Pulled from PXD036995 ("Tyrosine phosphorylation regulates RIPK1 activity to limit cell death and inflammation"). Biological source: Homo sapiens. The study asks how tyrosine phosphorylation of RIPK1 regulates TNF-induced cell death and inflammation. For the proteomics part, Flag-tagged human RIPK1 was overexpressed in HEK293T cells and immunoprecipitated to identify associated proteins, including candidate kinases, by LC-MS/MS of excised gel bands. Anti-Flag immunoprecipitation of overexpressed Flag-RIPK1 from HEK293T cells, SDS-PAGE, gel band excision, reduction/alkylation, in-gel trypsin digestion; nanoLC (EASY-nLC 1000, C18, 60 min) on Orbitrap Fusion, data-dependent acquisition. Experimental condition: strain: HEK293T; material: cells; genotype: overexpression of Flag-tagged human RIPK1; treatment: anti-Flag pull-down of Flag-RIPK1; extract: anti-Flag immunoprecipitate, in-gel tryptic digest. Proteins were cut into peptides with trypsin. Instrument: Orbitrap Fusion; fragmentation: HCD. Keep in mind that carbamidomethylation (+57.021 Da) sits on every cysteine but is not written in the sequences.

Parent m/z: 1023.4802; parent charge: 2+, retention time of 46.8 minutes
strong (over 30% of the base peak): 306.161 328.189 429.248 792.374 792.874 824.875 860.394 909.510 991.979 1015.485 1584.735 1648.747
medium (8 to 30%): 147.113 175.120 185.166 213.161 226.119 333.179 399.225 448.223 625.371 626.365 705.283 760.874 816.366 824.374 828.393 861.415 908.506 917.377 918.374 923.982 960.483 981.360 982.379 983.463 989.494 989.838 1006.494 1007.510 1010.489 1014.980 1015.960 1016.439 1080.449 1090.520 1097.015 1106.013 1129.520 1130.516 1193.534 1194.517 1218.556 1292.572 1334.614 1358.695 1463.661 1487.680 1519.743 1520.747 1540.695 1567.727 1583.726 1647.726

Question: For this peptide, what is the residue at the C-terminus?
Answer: That is arginine (R).

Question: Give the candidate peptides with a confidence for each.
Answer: VLDAPGGGSVLVM(ox)EHM(ox)DMR
Assignment confidence: confident
Runners-up: none

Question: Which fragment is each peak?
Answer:
mz,ion
175.120,y1
185.166,a2
213.161,b2
306.161,y2
328.189,b3
399.225,b4
705.283,y5
792.374,y15-CH4SO++
824.374,y15++
981.360,y7
1014.980,precursor-NH3++
1015.485,precursor-NH3++ M+1
1016.439,y8-CH4SO
1129.520,y9-CH4SO
1130.516,y9-CH4SO M+1
1193.534,y9
1292.572,y10
1583.726,y15-CH4SO
1647.726,y15